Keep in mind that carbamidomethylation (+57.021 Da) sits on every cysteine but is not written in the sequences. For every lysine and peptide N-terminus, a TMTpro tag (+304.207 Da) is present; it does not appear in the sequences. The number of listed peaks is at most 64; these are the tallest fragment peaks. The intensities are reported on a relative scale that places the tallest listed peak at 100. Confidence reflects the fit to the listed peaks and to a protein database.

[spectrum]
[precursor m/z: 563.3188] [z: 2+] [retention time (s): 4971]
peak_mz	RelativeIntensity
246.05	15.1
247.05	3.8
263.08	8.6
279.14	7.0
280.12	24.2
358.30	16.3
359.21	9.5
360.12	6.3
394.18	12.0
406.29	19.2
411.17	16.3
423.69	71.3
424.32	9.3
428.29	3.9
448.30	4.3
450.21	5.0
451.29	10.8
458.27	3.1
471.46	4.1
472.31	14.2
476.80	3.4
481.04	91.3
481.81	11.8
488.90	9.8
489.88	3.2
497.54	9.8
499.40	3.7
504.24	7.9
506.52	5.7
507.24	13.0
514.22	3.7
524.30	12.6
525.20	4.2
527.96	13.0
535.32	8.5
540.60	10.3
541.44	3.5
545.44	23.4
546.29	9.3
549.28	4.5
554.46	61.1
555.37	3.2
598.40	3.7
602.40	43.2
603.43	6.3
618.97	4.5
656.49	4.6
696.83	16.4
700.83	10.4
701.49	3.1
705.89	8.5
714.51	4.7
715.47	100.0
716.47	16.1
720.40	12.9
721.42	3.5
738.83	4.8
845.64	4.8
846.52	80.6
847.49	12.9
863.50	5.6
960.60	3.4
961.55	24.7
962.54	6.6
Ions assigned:
715.47,b4
846.52,b5
554.46,precursor-H2O++
602.40,b3
280.12,y2
406.29,b1
411.17,y3
716.47,b4 isotope
507.24,y4-NH3
720.40,y6
847.49,b5 isotope
524.30,y4
394.18,y3-NH3
263.08,y2-NH3
603.43,b3 isotope
525.20,y4 isotope
721.42,y6 isotope
960.60,b6
ID: TPVLMNF (prob. 0.98)
Formula: C46[13C]7H85N9[15N]2O13S; Calculated monoisotopic mass: 1124.6225 Da; Mass error: +0.5 ppm; Protein match: Growth hormone-inducible transmembrane protein (GHITM, Q9H3K2); Position in protein: 148-154; Species: Homo sapiens; Residues the ladder does not order: P2-V3

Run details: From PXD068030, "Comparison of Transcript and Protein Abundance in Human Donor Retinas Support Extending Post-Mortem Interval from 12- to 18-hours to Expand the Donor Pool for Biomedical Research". Sample: Homo sapiens. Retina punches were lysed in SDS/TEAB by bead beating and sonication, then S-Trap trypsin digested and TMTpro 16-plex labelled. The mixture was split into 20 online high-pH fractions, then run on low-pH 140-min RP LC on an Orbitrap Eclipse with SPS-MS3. Sample conditions: material: retina (macular punch inferior to fovea); mixed in multiplex: post-mortem interval 12 h and 18 h, 7 donors; fraction: high pH fraction 27% acetonitrile. Proteins were digested with trypsin. Run on Orbitrap Eclipse, fragmented with CID. The fragment scans are low resolution (about ±0.5 m/z).